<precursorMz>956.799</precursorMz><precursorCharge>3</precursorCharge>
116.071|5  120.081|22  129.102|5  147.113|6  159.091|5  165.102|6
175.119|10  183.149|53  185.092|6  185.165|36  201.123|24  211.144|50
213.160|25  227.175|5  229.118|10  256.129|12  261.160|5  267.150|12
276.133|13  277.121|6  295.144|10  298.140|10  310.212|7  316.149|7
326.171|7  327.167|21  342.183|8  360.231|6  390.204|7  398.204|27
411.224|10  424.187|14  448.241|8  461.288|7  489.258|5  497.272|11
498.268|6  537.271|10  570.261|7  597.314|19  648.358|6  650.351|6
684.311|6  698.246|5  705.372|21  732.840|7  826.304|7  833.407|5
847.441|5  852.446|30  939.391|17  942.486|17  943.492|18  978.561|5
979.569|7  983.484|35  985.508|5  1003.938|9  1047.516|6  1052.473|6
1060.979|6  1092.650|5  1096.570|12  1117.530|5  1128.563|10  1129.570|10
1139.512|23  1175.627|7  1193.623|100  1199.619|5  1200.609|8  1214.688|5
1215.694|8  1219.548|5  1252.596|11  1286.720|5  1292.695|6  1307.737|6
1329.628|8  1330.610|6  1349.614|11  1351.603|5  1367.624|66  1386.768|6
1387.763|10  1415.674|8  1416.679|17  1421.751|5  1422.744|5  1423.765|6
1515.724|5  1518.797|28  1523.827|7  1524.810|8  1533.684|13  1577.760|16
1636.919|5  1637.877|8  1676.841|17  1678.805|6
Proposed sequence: VIFFELILDNMGEQEQEQEDWKK 90%
PTMs: none
Formula: C129H194N30O42S
Explained intensity: 13%
From protein: Transmembrane emp24 domain-containing protein 5 (TMED5, Q2KJ84)
Location: 116-138
Taxon: Bos taurus
Measured neutral mass: 2867.375 Da
Order not shown by the fragments: V1-I2, F4-I7, L8-M11, G12-Q14, E15-E17, Q18-D20, W21-K22
Fragment assignments: 120.081 [imm(F)], 129.102 [y1-H2O], 147.113 [y1], 159.091 [imm(W)], 185.165 [a2], 213.160 [b2], 360.231 [b3], 461.288 [y3], 833.407 [y6], 1003.938 [y16²⁺], 1219.548 [y9], 1329.628 [y10-H2O], 1330.610 [y10-NH3], 1533.684 [y12]

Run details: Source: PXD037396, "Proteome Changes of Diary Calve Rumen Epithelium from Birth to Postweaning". The sample comes from Bos taurus. Conditions of this sample: strain: Holstein; material: rumen epithelium. The enzyme used for digestion was trypsin. Fragmentation by HCD; spectra measured on Q Exactive HF.